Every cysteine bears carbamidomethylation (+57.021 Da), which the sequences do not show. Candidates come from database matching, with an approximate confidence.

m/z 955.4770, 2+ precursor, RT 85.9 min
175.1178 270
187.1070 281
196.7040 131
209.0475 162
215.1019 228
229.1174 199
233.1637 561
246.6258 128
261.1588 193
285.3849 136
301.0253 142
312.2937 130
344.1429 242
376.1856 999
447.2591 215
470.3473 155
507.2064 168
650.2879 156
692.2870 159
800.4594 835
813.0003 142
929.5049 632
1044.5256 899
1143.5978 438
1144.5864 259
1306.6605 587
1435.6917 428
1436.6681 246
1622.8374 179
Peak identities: 175.1178 y1 +R, 800.4594 y7, 929.5049 y8 +E, 1044.5256 y9 +D, 1143.5978 y10 +V, 1306.6605 y11 +Y, 1435.6917 y12 +E, 261.1588 b2 +LF, 376.1856 b3 +D, 233.1637 a2, 187.1070 int. DV-CO, 215.1019 int. DV, 229.1174 int. VE, 344.1429 int. DVE, 507.2064 int. DVEY
Rank 1: LFDVEYVDEPSQSLIR, 0.99
PTMs: none
Precursor error: -3.9 ppm
Intensity explained: 75%
Bond coverage: 9 of 15
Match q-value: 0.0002
From protein: Glutathionylspermidine synthase pre-ATP-grasp-like domain-containing protein (NITMOv2_4077, A0A0K2GHR0)
Location: 425-440
Observed mass: 1908.939 Da
Stretches of unproven order: L1-F2, P10-I15

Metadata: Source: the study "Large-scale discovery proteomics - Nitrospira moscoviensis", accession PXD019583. The sample under study is from Nitrospira moscoviensis. Conditions of this sample: run type: fraction series; strain: M-1; genome: NZ_CP011801.1; material: cells; medium: NOB mineral salts medium with nitrite; setting: membrane bioreactor, steady state; extract: soluble protein fraction, high pH reversed-phase fractionated; fraction: high pH fraction 5. enzyme=trypsin. The data come from Q Exactive.